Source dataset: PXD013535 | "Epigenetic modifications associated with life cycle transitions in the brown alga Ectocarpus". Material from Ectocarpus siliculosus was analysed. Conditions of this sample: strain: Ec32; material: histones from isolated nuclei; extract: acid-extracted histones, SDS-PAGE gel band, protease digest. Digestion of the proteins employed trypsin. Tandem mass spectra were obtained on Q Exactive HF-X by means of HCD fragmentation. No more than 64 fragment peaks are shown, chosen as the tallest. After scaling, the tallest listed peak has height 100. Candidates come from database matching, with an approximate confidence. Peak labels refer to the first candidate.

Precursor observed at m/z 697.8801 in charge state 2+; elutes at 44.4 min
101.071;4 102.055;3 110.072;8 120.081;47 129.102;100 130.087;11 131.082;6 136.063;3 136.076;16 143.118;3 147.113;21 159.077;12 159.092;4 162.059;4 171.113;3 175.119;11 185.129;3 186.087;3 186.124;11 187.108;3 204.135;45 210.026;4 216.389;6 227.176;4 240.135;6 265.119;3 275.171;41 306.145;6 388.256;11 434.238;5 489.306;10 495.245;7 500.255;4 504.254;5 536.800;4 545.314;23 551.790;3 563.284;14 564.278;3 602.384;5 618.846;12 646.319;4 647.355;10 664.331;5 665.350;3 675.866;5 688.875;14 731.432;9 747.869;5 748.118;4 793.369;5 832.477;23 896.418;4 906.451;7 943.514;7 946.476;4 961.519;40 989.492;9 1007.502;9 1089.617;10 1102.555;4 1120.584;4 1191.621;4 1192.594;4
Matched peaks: 147.113 -> y1+ +K; 204.135 -> y2+ +G; 275.171 -> y3+ +A; 388.256 -> y4+ +L; 489.306 -> y5+ +T; 602.384 -> y6+ +L; 731.432 -> y7+ +E; 832.477 -> y8+ +T; 961.519 -> y9+ +E; 1089.617 -> y10+ +K; 545.314 -> y10++; 618.846 -> y11++ +F; 647.355 -> y12++ +G; 159.077 -> b2+ +TG; 306.145 -> b3+ +F; 434.238 -> b4+ +K; 563.284 -> b5+ +E; 664.331 -> b6+ +T; 793.369 -> b7+ +E; 906.451 -> b8+ +L; 1007.502 -> b9+ +T; 504.254 -> b9++; 1120.584 -> b10+ +L; 1191.621 -> b11+ +A; 129.102 -> y1-H2O+; 130.087 -> y1-NH3+; 186.124 -> y2-H2O+; 187.108 -> y2-NH3+; 943.514 -> y9-H2O+; 536.800 -> y10-NH3++; 646.319 -> b6-H2O+; 989.492 -> b9-H2O+; 495.245 -> b9-H2O++; 551.790 -> b10-H2O++; 131.082 -> a2+; 688.875 -> p-H2O++; 185.129 -> internal LA; 102.055 -> immonium E; 120.081 -> immonium F
Candidates:
#1 TGFKETELTLAGK, 0.99
Modified residues: none
Molecular formula: C62H103N15O21
Theoretical neutral mass: 1393.7453 Da
Backbone bonds with an ion: 12 of 12
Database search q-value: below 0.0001
Species: Ectocarpus siliculosus
Observed mass: 1393.746 Da
Order not fixed by the main ion series: none